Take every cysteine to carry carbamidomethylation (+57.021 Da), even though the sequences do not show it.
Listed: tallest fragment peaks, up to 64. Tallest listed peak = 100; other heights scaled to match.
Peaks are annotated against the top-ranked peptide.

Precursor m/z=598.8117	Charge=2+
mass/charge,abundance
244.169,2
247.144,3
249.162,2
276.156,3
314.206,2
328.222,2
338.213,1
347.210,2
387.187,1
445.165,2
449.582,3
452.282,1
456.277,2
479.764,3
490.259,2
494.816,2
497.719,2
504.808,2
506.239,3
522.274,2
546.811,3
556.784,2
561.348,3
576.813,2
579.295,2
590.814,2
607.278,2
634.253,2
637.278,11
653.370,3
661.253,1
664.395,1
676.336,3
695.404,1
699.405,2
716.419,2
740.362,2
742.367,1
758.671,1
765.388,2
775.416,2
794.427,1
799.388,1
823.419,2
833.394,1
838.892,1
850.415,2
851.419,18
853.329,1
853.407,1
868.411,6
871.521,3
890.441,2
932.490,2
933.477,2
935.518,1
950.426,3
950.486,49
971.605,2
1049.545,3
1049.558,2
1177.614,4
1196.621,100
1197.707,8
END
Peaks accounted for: y(2) +EK (276.156) | y(4) +TE (506.239) | y(5) +M (637.278) | y(6) +K(+86.04) (851.419) | y(7) +V (950.486) | y(8) +V (1049.558) | b(2) +FV (247.144) | y(3)-H2O (387.187) | p (1196.621)
Likeliest peptide: FVVK(+86.04)MTEEK, probability 90%
Chemical formula: C54H89N11O17S; Precursor mass error: -5.9 ppm; Source protein: DNA topoisomerase 2-beta (Top2b, Q64511); Residues: 977-985; Protein's organism: Mus musculus; Neutral mass: 1195.609 Da; Residues whose order the peaks leave open: T6-E7, E8-K9

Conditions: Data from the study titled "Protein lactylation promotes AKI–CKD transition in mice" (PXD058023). organism=Mus musculus. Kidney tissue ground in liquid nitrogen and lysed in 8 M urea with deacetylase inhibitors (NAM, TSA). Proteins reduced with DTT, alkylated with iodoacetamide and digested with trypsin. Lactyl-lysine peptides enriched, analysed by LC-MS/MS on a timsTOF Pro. The sample: material: kidney. Digestion was done with trypsin. Data were collected on timsTOF Pro. Where isotope peaks gave a fragment's charge, it was converted to its singly charged m/z.